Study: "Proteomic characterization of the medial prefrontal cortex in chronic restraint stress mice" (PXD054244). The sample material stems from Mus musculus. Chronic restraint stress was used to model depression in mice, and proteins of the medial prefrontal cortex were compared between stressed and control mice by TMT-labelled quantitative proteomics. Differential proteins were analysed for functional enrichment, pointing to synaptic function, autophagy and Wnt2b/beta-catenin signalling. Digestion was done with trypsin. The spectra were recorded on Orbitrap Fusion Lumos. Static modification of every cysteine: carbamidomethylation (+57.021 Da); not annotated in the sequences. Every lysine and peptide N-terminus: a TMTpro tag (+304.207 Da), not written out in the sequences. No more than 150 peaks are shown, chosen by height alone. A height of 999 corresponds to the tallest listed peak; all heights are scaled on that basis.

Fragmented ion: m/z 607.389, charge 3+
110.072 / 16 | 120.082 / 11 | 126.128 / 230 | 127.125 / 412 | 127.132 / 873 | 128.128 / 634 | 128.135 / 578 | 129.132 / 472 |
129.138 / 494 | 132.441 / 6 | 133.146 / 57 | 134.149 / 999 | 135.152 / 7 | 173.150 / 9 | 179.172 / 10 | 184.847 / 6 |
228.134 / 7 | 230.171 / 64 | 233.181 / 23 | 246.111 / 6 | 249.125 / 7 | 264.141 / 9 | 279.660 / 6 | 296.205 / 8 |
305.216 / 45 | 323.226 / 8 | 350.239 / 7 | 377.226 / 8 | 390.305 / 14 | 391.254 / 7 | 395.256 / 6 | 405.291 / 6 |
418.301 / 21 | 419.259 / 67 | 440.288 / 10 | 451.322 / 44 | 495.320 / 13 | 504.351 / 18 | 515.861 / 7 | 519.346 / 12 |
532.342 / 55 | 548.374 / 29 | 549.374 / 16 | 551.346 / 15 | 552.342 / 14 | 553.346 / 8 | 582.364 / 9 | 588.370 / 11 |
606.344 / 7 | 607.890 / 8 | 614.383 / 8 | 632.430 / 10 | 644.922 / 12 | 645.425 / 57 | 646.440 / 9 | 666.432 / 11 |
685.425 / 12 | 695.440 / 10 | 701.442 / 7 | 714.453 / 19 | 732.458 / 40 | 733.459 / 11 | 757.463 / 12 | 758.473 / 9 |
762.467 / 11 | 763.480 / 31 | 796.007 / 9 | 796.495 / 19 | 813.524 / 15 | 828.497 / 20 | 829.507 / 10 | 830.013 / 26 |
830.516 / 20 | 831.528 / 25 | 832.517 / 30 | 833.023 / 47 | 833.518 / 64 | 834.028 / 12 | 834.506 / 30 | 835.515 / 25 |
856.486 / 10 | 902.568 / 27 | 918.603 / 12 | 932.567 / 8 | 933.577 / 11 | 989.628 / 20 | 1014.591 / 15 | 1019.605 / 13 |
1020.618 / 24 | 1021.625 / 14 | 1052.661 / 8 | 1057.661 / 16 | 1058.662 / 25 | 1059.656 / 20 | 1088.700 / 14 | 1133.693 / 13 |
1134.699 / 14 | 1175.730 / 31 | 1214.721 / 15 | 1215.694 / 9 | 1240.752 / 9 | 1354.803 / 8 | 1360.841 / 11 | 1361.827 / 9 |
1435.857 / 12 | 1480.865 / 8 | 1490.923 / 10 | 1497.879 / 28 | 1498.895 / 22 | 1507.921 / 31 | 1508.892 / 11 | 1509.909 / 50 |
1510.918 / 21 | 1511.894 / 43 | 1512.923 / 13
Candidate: LGGLSISPAGIVK 0.99
Mods: only the fixed ones
Formula: C71[13C]14H148N16[15N]4O22
Monoisotopic mass: 1819.1428 Da
Share of listed intensity explained: 78%
Bond coverage: 6 of 12
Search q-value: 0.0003
Protein match: Histone deacetylase 11 (Hdac11, Q91WA3)
Order not fixed by the main ion series: I6-S7, P8-V12
Matched peaks: reporter ion at 126.128 | reporter ion at 127.125 | reporter ion at 127.132 | reporter ion at 128.128 | reporter ion at 128.135 | reporter ion at 129.132 | reporter ion at 129.138 | reporter ion at 133.146 | reporter ion at 134.149 | reporter ion at 135.152 | internal GGL at 228.134 | cleaved tag at 305.216 | a1+ at 390.305 | b1+ at 418.301 | y1+ at 451.322 | a3+ at 504.351 | b3+ at 532.342 | y9++ at 588.370 | b4+ at 645.425 | y3-NH3+ at 646.440 | b5-H2O+ at 714.453 | b5+ at 732.458 | b5+ M+1 at 733.459 | b7+ at 932.567 | y8+ at 1088.700 | y9+ at 1175.730